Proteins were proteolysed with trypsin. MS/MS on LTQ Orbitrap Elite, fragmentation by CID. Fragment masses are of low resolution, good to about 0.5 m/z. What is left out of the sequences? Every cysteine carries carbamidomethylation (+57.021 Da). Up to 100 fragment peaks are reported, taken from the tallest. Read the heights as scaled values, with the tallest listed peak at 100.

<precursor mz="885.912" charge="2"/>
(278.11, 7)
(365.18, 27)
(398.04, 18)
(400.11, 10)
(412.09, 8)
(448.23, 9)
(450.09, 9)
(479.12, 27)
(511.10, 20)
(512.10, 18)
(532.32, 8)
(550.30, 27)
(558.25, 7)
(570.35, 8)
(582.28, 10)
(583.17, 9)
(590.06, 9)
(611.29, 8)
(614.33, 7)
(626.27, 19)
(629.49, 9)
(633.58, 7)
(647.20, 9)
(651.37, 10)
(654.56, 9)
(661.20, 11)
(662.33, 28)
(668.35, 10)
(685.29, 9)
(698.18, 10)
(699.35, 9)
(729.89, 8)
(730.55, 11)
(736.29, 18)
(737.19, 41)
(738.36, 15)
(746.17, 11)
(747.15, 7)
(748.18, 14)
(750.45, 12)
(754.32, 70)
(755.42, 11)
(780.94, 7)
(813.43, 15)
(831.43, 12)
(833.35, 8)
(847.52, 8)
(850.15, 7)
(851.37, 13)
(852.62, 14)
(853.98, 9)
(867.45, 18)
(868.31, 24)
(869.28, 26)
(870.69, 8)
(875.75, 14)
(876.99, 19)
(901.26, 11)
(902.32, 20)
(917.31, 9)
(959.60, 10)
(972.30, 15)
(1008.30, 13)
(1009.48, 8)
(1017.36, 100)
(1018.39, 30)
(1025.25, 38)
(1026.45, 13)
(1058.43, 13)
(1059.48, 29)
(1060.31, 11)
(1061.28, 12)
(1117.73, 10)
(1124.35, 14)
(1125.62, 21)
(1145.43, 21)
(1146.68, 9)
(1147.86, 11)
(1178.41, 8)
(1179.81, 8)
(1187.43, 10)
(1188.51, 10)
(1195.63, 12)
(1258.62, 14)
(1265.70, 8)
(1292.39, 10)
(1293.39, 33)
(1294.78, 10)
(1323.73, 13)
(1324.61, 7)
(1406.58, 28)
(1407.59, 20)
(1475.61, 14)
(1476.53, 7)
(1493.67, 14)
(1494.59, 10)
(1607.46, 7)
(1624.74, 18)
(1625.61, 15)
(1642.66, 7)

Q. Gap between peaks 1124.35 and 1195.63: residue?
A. A difference of 71.28 is observed; it matches alanine (A), residue mass 71.04.

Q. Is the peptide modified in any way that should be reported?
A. No, nothing to report.

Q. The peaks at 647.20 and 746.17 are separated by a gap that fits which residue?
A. Observed 98.97, residue mass 99.07, matched to valine (V).

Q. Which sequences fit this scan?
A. SGSTDQAVRDQFNSMK
Probability correct: 0.99

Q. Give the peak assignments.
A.
y2 278.11
y3 365.18
y4 479.12
y5 626.27
y6 754.32
y7 869.28
y8 1025.25
y9 1124.35
y10 1195.63
y11^2 662.33
b5 448.23
b7 647.20
b8 746.17
b9 902.32
b10 1017.36
b11 1145.43
b13 1406.58
b14 1493.67
b15 1624.74
y6-H2O 736.29
y6-NH3 737.19
y15-H2O^2 833.35
b6-H2O 558.25
b14-H2O 1475.61
b15-NH3 1607.46
precursor-H2O^2 876.99
y6-NH3 M+1 738.36
y6 M+1 755.42
b10 M+1 1018.39
b13 M+1 1407.59
b14 M+1 1494.59
b15 M+1 1625.61

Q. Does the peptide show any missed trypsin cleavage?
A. Yes, 1; the enzyme did not cut after R9.